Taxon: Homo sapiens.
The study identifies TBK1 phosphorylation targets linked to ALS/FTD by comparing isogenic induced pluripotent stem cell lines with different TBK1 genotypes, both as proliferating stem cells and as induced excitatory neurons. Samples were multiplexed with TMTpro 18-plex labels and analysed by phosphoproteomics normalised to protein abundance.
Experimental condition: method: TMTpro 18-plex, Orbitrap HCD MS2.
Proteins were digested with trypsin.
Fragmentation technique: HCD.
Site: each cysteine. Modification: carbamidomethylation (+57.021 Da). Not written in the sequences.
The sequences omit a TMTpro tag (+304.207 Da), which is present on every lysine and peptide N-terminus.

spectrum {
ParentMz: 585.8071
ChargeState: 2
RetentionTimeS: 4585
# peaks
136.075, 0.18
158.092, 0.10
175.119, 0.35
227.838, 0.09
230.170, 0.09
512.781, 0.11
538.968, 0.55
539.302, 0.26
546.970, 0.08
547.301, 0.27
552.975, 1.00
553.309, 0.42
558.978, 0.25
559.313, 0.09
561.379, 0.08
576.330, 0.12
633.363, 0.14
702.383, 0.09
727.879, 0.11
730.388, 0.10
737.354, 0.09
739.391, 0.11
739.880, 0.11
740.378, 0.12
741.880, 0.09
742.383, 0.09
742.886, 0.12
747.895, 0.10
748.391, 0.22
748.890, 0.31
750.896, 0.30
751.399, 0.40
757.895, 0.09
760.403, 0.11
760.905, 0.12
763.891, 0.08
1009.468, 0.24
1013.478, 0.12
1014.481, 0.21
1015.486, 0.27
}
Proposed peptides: {"EAAYQER": 0.90}
Share of listed intensity explained: 12% | Bonds covered: 4 of 6 | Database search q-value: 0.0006 | Source protein: RNA-binding protein 25 (RBM25, P49756) | Position in protein: 454-460 | Organism: Homo sapiens | Observed mass: 1169.600 Da | Residues whose order the peaks leave open: Q5-E6
Annotation:
- y1, 175.119
- imm(Y), 136.075
- b3, 576.330
- b4, 739.391
- y1-NH3, 158.092
- y6, 737.354